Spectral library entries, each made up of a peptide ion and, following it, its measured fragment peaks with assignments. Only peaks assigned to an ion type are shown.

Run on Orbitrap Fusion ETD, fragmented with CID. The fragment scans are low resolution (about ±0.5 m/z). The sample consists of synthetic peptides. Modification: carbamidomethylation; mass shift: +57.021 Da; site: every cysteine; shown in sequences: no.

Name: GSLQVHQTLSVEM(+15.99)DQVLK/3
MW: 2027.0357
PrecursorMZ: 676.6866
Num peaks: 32
260.12 10 y2
359.25 12 y3
439.78 15 y7++
482.93 21 b9++
489.41 22 y8++
526.35 13 b10++
532.67 15 y9++
567.01 34 b11-H2O++
575.96 17 b11++
589.39 8 y10++
602.36 15 y5
622.46 11 b6
640.51 38 b12++
714.04 15 b13++
749.34 29 y6
771.58 8 b14++
772.51 10 y13++
822.11 13 y14++
835.59 19 b15++
851.42 9 b8
878.39 73 y7
879.40 29 y7 13C
885.15 50 b16++
932.66 42 b17-H2O++
941.71 100 b17++
964.47 23 b9
965.46 11 b9 13C
977.42 16 y8
978.47 8 y8 13C
1051.53 10 b10
1064.47 35 y9
1065.49 19 y9 13C
How sure: 99%

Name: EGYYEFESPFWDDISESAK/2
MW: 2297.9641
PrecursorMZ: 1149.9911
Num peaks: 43
495.11 4 b4-H2O
521.25 8 y5
624.22 13 b5-H2O
634.40 4 y6
642.25 4 b5
749.35 7 y7
771.27 7 b6-H2O
789.30 7 b6
864.40 18 y8
865.35 8 y8 13C
890.35 4 a7
900.29 7 b7-H2O
918.32 13 b7
919.31 7 b7 13C
977.43 2 a8
987.37 14 b8-H2O
988.33 9 b8-H2O 13C
1005.39 19 b8
1050.43 14 y9
1051.46 7 y9 13C
1057.18 4 y17++
1197.52 5 y10
1198.52 4 y10 13C
1231.47 3 b10-H2O
1249.48 5 b10
1250.46 4 b10 13C
1294.57 100 y11
1295.54 74 y11 13C
1363.58 3 y12-H2O
1381.58 77 y12
1382.57 61 y12 13C
1435.52 6 b11
1436.55 6 b11 13C
1492.62 5 y13-H2O
1510.60 25 y13
1511.60 20 y13 13C
1550.61 3 b12
1657.65 24 y14
1658.66 24 y14 13C
1778.61 5 b14
1779.58 6 b14 13C
1786.65 7 y15
1787.68 7 y15 13C
How sure: 99%

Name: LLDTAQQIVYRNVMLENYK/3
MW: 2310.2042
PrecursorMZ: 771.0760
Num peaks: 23
342.17 2 b3
514.25 2 b5
553.20 2 y4
584.02 6 y9++
665.48 10 y10++
708.35 3 b12++
715.08 9 y11++
753.40 2 b7-NH3
758.11 14 b13++
797.34 15 y6
798.38 5 y6 13C
823.55 2 b14++
835.64 7 y13++
899.68 20 y14++
935.15 13 y15++
982.49 3 b9
983.51 1 b9 13C
985.71 18 y16++
1010.41 2 y8
1011.53 1 y8 13C
1034.26 17 y17-H2O++
1043.25 100 y17++
1099.75 6 y18++
How sure: 99%

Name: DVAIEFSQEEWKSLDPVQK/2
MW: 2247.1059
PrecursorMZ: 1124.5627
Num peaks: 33
471.22 87 y4
472.24 18 y4 13C
586.27 9 y5
786.41 29 y7
861.22 12 y14++
914.45 18 y8
915.48 9 y8 13C
925.61 10 y15++
982.21 11 y16++
1019.50 12 b9
1067.27 21 y18++
1083.56 6 y9-NH3
1100.56 20 y9
1101.57 12 y9 13C
1115.81 10 precursor-H2O++
1148.46 9 b10
1149.50 7 b10 13C
1229.61 11 y10
1230.57 10 y10 13C
1334.61 11 b11
1335.51 6 b11 13C
1358.73 9 y11
1359.58 8 y11 13C
1573.73 11 y13
1574.71 11 y13 13C
1645.70 6 b14-NH3
1662.76 10 b14
1663.73 9 b14 13C
1720.84 8 y14
1721.74 7 y14 13C
1760.72 6 b15-NH3
1777.74 100 b15
1778.72 99 b15 13C
How sure: 99%

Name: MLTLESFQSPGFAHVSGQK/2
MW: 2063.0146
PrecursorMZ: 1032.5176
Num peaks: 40
419.17 23 y4
518.35 14 y5
588.28 8 b5
655.34 31 y6
656.28 10 y6 13C
657.31 15 b6-H2O
726.40 29 y7
727.38 10 y7 13C
739.05 9 y14++
803.48 11 y15++
804.34 18 b7-H2O
805.33 8 b7-H2O 13C
822.39 9 b7
860.12 17 y16++
873.42 14 y8
910.73 34 y17++
930.54 18 y9
932.40 17 b8-H2O
950.51 20 b8
1009.49 38 a9 or y10-H2O
1019.39 11 b9-H2O
1023.74 41 precursor-H2O++
1096.52 9 y11-H2O
1114.49 100 y11
1115.52 67 y11 13C
1225.53 30 y12-NH3
1226.56 19 y12-NH3 13C
1242.56 24 y12
1243.57 16 y12 13C
1321.58 10 b12-NH3
1389.59 24 y13
1390.60 20 y13 13C
1476.66 47 y14
1477.66 40 y14 13C
1546.64 12 b14
1547.62 12 b14 13C
1605.67 10 y15
1606.67 12 y15 13C
1645.77 22 b15
1646.70 22 b15 13C
How sure: 99%

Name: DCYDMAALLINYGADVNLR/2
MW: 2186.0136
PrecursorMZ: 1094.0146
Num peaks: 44
402.24 13 y3
501.33 14 y4
616.29 19 y5
617.31 7 y5 13C
687.38 14 y6
688.40 7 y6 13C
744.45 56 y7
745.44 19 y7 13C
756.25 7 b6
827.26 16 b7
828.24 5 b7 13C
907.45 36 y8
908.43 17 y8 13C
922.32 7 b8-H2O
940.34 40 b8
941.33 17 b8 13C
1004.40 5 y9-NH3
1021.47 100 y9
1022.47 50 y9 13C
1035.36 7 b9-H2O
1053.39 60 b9
1054.37 31 b9 13C
1134.55 71 y10
1135.55 44 y10 13C
1148.57 5 b10-H2O
1166.47 42 b10
1167.48 29 b10 13C
1230.64 4 y11-NH3
1247.62 56 y11
1248.59 42 y11 13C
1280.54 9 b11
1281.46 9 b11 13C
1360.68 21 y12
1361.72 19 y12 13C
1431.74 15 y13
1432.78 13 y13 13C
1443.53 31 b12
1444.55 26 b12 13C
1500.62 8 b13
1501.56 8 b13 13C
1571.64 9 b14
1572.65 10 b14 13C
1686.62 4 b15
1785.69 12 b16
How sure: 99%